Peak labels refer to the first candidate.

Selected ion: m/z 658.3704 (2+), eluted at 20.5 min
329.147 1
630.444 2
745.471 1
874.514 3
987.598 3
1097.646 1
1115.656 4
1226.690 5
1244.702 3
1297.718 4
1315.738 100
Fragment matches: [(630.444, "y5"), (745.471, "y6 +D"), (874.514, "y7 +E"), (987.598, "y8 +L"), (1115.656, "y9 +Q"), (1244.702, "y10 +E"), (329.147, "b3 +AEQ"), (1226.690, "b10"), (1097.646, "y9-H2O"), (1315.738, "precursor")]
Candidates, best first:
1. AEQLEDKKRKA, 99%
PTMs: none
Elemental formula: C55H98N18O19
Cleavages seen: 7 of 10
Source protein: Phosphoacetylglucosamine mutase (PGM3, O95394)
Protein's organism: Homo sapiens
Order taken from the database: K7-K10

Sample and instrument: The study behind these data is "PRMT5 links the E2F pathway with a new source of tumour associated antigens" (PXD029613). The sample was obtained from Homo sapiens. Sample conditions: strain: HCT116; material: colon cancer cells. No digest: the peptides were measured without adding a protease. Which instrument? Orbitrap Fusion Lumos.